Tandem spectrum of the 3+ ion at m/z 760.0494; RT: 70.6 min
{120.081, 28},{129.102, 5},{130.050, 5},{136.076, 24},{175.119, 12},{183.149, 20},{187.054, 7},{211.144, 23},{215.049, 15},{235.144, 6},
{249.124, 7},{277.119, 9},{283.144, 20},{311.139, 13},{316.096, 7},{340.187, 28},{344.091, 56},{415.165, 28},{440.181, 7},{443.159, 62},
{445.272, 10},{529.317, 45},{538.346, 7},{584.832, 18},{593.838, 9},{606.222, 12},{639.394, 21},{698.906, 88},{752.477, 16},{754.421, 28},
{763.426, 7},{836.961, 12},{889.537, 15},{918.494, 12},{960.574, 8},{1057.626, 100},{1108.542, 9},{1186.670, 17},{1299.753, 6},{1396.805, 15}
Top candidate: C[Pyro-carbamidomethyl]AEVYFEPLEPAHITHIIR
How sure: 75%
Lower-ranked matches: something unlisted (25%)
Measured neutral mass: 2277.126 Da
Fragment ions: F immonium (120.081), Y immonium (136.076), y1 (175.119), internal PL-CO (183.149), a2 (187.054), internal PL (211.144), b2 (215.049), internal FE-CO (249.124), internal FE (277.119), internal YF-CO (283.144), internal YF (311.139), a3 (316.096), internal EPL (340.187), b3 (344.091), a4 (415.165), internal YFE (440.181), b4 (443.159), y7++ (445.272), y9++ (529.317), y4 (538.346), y10-H2O++ (584.832), y10++ (593.838), b5 (606.222), y5 (639.394), y12++ (698.906), y6 (752.477), y13-H2O++ (754.421), y13++ (763.426), y14++ (836.961), y7 (889.537), y15++ (918.494), y8 (960.574), y9 (1057.626), y10 (1186.670), y11 (1299.753), y12 (1396.805)

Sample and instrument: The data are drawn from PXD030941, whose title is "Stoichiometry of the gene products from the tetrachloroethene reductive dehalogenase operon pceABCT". Source species: Dehalobacter restrictus. Protein cleavage by trypsin. Data were collected with HCD fragmentation on Orbitrap Exploris 480.